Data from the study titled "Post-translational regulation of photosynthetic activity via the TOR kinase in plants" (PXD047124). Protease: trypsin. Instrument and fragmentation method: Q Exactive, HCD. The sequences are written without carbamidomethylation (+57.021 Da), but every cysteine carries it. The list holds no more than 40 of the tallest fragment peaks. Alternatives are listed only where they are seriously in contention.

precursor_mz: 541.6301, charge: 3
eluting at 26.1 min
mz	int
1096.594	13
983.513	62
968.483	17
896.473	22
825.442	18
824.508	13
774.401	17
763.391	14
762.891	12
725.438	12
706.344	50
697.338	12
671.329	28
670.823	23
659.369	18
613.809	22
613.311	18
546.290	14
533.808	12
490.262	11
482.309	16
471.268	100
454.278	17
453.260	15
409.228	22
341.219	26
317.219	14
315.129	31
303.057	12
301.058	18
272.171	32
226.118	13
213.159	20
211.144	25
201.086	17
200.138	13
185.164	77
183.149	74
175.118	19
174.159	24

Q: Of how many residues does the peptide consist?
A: 15 residues in total.

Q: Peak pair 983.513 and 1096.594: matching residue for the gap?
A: Subtraction gives 113.081, which matches the residue mass of leucine or isoleucine (L/I) (113.084).

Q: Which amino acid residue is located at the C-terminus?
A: Lysine, symbol K.

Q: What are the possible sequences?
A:
1) VIAENLSAEEIHGLK | 99%

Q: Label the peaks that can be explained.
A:
| m/z | ion |
|---|---|
| 185.16 | a2+ |
| 213.16 | b2+ |
| 315.13 | internal-AEN |
| 317.22 | y3+ |
| 454.28 | y4+ |
| 697.34 | y13-NH3++ |
| 825.44 | y7+ |
| 896.47 | y8+ |
| 983.51 | y9+ |
| 1096.59 | y10+ |

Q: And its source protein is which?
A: non-specific serine/threonine protein kinase (LOC104244774, A0A1U7Y9E9, Nicotiana sylvestris), residues 366 to 380; the same sequence is also encoded elsewhere (other genes: 3).

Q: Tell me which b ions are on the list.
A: b2.

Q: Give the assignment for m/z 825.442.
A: m/z 825.442 represents y7+, namely the last 7 residues (EEIHGLK), charge 1+.

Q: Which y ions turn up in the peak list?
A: y3, y4, y7, y8, y9 and y10.